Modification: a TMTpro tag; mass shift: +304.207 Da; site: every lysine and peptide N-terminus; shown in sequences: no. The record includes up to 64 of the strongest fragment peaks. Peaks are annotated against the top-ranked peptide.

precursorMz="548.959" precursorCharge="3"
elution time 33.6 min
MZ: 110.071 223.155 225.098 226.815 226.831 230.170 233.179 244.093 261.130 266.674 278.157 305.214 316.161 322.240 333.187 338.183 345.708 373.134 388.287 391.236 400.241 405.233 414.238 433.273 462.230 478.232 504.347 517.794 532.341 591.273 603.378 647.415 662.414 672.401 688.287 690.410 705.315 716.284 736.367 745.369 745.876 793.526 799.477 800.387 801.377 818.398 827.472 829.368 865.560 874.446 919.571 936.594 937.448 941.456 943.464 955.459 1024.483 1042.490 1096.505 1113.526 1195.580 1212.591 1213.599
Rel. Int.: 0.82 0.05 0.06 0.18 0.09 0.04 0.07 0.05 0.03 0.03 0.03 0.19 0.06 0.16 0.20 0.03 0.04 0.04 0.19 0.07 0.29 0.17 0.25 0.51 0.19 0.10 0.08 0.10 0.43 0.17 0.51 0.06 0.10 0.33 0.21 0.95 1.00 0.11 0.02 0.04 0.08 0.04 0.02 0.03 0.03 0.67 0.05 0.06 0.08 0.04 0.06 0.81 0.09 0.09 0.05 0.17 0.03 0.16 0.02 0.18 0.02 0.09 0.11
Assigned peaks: {"333.19": "y3 +TGR", "462.23": "y4 +E", "591.27": "y5 +E", "705.32": "y6 +N", "818.40": "y7 +I", "955.46": "y8 +H", "478.23": "y8++", "1042.49": "y9 +S", "1113.53": "y10 +A", "1212.59": "y11 +V", "433.27": "b1 +Q", "532.34": "b2 +V", "603.38": "b3 +A", "690.41": "b4 +S", "827.47": "b5 +H", "414.24": "b5++", "316.16": "y3-NH3", "688.29": "y6-NH3", "800.39": "y7-H2O", "801.38": "y7-NH3", "937.45": "y8-H2O", "1024.48": "y9-H2O", "1096.51": "y10-NH3", "672.40": "b4-H2O", "405.23": "b5-H2O++", "504.35": "a2", "662.41": "a4", "799.48": "a5", "225.10": "int SH", "244.09": "int NE", "338.18": "int SHI", "373.13": "int NEE", "110.07": "imm H", "305.21": "intact tag", "1213.60": "y11 isotope"}
Best hit: QVASHINEETGR
Confidence in the match: very strong
Share of listed intensity explained: 74%

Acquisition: The digest was prepared with trypsin. Instrument = Orbitrap Fusion Lumos.